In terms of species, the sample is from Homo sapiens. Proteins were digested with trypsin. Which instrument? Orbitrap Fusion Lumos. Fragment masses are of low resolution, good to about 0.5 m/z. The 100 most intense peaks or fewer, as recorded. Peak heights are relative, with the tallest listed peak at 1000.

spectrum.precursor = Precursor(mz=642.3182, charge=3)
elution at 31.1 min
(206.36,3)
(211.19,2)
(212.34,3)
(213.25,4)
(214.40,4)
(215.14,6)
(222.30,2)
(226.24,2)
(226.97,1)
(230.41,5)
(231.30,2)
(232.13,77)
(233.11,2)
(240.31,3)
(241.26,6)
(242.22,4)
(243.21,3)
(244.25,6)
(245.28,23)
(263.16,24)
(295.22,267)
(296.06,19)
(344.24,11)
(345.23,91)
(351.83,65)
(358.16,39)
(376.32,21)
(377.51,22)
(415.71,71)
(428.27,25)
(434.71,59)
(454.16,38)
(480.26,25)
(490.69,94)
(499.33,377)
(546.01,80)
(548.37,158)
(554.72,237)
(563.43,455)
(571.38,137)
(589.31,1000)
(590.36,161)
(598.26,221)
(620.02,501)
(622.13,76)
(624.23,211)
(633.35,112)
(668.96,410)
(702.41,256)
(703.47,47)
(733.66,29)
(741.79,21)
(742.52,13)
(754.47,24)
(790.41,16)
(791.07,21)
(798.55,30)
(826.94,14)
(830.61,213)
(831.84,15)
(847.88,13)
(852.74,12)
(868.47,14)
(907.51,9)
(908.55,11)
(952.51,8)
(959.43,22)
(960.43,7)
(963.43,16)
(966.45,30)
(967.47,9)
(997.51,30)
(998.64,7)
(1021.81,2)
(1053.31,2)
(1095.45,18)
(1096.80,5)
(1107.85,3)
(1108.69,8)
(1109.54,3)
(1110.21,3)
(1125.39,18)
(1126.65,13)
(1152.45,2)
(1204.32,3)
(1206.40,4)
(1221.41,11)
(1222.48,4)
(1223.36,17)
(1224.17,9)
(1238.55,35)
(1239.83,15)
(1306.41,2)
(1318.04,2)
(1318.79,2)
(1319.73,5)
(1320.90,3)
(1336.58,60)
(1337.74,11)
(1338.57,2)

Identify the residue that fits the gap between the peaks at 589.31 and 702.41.
Observed 113.10, residue mass 113.08, matched to leucine or isoleucine (L/I).

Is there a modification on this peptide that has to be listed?
Yes. Mods: a TMT 6/10/11-plex tag on the N-terminus, phosphorylation on S4 and oxidation on M11.

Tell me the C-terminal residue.
Arginine, symbol R.

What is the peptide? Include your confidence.
(+229.16)-DLIS(+79.97)NNEQLPM(+15.99)LGR (99%)

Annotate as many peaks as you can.
232.13: y_2, 295.22: y_5^2, 345.23: y_3 or b_1, 351.83: y_6^2, 415.71: y_7^2, 434.71: b_6-H3PO4^2, 480.26: y_8^2, 499.33: b_7-H3PO4^2, 548.37: b_7^2, 563.43: b_8-H3PO4^2, 571.38: b_3, 589.31: y_5, 590.36: y_5 isotope, 620.02: b_9-H3PO4^2, 668.96: b_9^2, 702.41: y_6, 703.47: y_6 isotope, 754.47: b_5-H3PO4, 798.55: b_12-H3PO4^2, 830.61: y_7, 959.43: y_8, 960.43: y_8 isotope, 966.45: b_6, 967.47: b_6 isotope, 997.51: b_7-H3PO4, 998.64: b_7-H3PO4 isotope, 1238.55: b_9-H3PO4

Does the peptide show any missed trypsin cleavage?
It has none.